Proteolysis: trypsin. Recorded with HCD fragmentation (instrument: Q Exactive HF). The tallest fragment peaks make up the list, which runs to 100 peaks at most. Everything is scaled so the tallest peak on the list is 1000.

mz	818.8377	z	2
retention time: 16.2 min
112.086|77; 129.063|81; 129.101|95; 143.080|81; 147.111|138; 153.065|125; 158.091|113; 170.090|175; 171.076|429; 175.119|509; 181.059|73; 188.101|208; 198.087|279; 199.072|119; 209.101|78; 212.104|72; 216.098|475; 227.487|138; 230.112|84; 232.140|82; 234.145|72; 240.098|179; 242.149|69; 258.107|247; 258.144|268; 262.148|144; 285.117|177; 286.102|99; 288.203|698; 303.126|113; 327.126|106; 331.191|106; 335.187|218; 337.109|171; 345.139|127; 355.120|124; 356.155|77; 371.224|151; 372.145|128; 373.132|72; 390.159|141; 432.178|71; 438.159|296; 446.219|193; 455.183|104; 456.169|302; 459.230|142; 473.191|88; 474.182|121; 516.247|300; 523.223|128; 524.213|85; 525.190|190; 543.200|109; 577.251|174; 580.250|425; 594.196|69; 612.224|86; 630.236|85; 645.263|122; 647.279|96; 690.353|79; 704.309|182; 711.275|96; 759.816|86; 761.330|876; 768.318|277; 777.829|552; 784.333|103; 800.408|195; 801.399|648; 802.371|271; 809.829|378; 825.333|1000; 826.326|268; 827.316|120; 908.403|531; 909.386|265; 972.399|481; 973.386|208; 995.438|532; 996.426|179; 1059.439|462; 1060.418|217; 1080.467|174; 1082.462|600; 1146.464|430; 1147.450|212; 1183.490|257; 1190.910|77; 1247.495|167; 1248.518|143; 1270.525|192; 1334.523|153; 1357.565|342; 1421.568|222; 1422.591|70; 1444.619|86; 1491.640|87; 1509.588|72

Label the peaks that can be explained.
825.333 → y9
761.330 → y9-CH4SO
1082.462 → y12-CH4SO
995.438 → y11-CH4SO
908.403 → y10-CH4SO
175.119 → y1
972.399 → y10
216.098 → b2
1059.439 → y11
1146.464 → y12
580.250 → y6
809.829 → p-H2O²⁺
516.247 → y6-CH4SO
198.087 → b2-H2O
768.318 → y8
1421.568 → y15
188.101 → a2
704.309 → y8-CH4SO
285.117 → b3-H2O
1247.495 → y13
1334.523 → y14
459.230 → y5-CH4SO
390.159 → b4
523.223 → y5
372.145 → b4-H2O
474.182 → b5-NH3
199.072 → b2-NH3
158.091 → y1-NH3
303.126 → b3
286.102 → b3-NH3
473.191 → b5-H2O
112.086 → immonium R-NH3
373.132 → b4-NH3

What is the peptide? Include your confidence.
QSSSTSSFGGMGGGSM[+15.9949]R
Estimated confidence: firm, 98%

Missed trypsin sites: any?
None were missed.

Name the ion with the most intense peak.
That peak, m/z 825.333, is y9: the last 9 residues (GGMGGGSMR), charge 1+.

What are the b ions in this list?
b2, b3 and b4.

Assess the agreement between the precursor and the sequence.
Compared with the calculated m/z (818.8381), the error amounts to -0.5 ppm.